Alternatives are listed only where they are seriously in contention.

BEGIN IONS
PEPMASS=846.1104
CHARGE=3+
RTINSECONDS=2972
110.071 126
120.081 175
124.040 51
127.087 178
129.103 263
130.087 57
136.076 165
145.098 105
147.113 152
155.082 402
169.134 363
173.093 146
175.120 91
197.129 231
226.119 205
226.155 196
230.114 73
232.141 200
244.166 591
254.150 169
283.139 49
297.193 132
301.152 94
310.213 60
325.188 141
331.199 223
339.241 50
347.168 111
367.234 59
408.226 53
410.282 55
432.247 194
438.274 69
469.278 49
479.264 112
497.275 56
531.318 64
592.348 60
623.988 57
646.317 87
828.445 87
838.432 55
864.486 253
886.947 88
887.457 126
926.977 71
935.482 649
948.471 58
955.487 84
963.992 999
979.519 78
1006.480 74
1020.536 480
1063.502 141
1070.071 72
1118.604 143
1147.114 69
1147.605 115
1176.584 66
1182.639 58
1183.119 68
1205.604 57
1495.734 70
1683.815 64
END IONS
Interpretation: ATAGPVLGPPWQRPEN[Deamidated]GYLVTSPK (firm, 99%)
PTMs: deamidation on N16
Elemental formula: C116H178N30O34
Theoretical neutral mass: 2535.3122 Da
Precursor error: -1.1 ppm
Cleavages seen: 17 of 23
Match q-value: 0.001
Observed mass: 2535.309 Da
Fragment assignments: 147.113 [y1 +K], 244.166 [y2 +P], 331.199 [y3 +S], 432.247 [y4 +T], 531.318 [y5 +V], 864.486 [y8 +GYL], 979.519 [y9 +N[Deamidated]], 1205.604 [y11 +PE], 838.432 [y14++ +WQR], 886.947 [y15++ +P], 935.482 [y16++ +P], 963.992 [y17++ +G], 1020.536 [y18++ +L], 1070.071 [y19++ +V], 1118.604 [y20++ +P], 1147.114 [y21++ +G], 1182.639 [y22++ +A], 173.093 [b2 +AT], 301.152 [b4 +AG], 497.275 [b6 +PV], 129.103 [y1-H2O], 130.087 [y1-NH3], 226.155 [y2-H2O], 926.977 [y16-NH3++], 955.487 [y17-NH3++], 155.082 [b2-H2O], 226.119 [b3-H2O], 283.139 [b4-H2O], 479.264 [b6-H2O], 592.348 [b7-H2O], 145.098 [a2], 469.278 [a6], 169.134 [internal PV-CO], 197.129 [internal PV], 230.114 [internal TAG], 254.150 [internal GPV], 310.213 [internal PVL], 325.188 [internal AGPV], 367.234 [internal GPVL], 136.076 [imm(Y)], 1147.605 [y21++ iso1]

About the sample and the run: Proteolytic enzyme: trypsin. The method of fragmentation was HCD.